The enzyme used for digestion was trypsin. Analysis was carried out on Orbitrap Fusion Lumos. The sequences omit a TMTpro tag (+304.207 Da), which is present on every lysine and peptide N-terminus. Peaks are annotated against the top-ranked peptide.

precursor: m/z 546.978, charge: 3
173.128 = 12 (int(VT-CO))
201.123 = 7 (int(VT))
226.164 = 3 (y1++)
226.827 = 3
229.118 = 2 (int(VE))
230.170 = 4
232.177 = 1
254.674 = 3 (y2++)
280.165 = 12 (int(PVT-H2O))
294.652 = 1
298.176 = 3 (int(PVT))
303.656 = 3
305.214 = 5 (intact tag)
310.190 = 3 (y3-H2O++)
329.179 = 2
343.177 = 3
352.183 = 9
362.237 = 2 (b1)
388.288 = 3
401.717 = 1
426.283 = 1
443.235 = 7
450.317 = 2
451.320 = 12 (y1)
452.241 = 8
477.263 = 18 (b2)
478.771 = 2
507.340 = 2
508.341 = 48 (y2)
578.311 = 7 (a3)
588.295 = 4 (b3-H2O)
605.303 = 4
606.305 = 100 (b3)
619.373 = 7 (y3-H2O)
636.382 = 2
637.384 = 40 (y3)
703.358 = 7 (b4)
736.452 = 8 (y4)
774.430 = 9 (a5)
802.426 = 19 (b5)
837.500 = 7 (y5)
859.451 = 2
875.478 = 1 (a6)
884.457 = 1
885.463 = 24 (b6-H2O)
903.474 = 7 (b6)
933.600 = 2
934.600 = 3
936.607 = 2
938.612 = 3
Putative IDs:
1. GDEPVTVEGK | secure, 99%
Formula: C59[13C]14H121N13[15N]4O24 | Explained intensity: 84% | Bond coverage: 9 of 9 | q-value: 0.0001 | Precursor neutral mass: 1637.912 Da | Order taken from the database: none